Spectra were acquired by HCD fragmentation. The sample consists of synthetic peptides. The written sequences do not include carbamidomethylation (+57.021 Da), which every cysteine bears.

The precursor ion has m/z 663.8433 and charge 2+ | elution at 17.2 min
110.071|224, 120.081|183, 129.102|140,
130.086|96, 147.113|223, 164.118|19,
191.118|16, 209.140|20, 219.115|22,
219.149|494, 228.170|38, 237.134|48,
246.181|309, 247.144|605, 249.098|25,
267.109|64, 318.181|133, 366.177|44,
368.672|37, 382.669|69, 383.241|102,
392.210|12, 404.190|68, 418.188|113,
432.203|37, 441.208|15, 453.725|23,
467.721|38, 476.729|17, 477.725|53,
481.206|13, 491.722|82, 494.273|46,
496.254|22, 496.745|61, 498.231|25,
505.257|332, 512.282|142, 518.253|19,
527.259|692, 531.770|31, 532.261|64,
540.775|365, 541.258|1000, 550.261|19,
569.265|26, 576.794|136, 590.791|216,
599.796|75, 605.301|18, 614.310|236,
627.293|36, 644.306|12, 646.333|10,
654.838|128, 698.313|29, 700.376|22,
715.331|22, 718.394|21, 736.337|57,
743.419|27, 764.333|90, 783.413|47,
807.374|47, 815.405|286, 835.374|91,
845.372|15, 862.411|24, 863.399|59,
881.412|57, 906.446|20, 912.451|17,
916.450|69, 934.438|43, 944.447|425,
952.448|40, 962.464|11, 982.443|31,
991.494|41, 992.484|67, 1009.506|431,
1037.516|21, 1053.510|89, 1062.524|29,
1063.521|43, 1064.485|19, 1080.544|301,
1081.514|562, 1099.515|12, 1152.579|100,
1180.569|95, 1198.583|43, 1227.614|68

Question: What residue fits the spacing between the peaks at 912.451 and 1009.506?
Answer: The interval measures 97.055 and matches proline (P), residue mass 97.053.

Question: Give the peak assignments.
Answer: y1 = 147.113, y2 = 246.181, y3 = 383.241, y4 = 512.282, y6 = 783.413, y6 2+ = 392.210, y7 = 912.451, y8 = 1009.506, y8 2+ = 505.257, y9 = 1080.544, y9 2+ = 540.775, y10 = 1227.614, y10 2+ = 614.310, b2 = 247.144, b3 = 318.181, b6 = 700.376, b7 = 815.405, b8 = 944.447, b9 = 1081.514, b9 2+ = 541.258, b10 = 1180.569, b10 2+ = 590.791, y1-H2O = 129.102, y1-NH3 = 130.086, y2-H2O = 228.170, y4-H2O = 494.273, y8-H2O = 991.494, y8-NH3 = 992.484, y8-H2O 2+ = 496.254, y8-NH3 2+ = 496.745, y9-H2O = 1062.524, y9-NH3 = 1063.521, y9-H2O 2+ = 531.770, y10-H2O 2+ = 605.301, b9-NH3 = 1064.485, a2 = 219.149, a8 = 916.450, a9 = 1053.510, a10 = 1152.579, precursor-H2O 2+ = 654.838, internal-HV-CO = 209.140, internal-HV = 237.134, internal-EH-H2O = 249.098, internal-EH = 267.109, internal-EHV = 366.177, internal-DEHV = 481.206, internal-PERD = 498.231, internal-PERDEH = 764.333, immonium H = 110.071, immonium F = 120.081

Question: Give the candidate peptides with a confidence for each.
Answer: VFAPERDEHVK, 0.99

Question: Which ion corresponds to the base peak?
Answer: Assignment for m/z 541.258: b9 2+, i.e. the first 9 residues (VFAPERDEH), charge 2+.

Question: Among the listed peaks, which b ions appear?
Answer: b2, b3, b6, b7, b8, b9 and b10.

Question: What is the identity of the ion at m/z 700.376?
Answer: m/z 700.376 is labelled b6, which refers to the first 6 residues (VFAPER), charge 1+.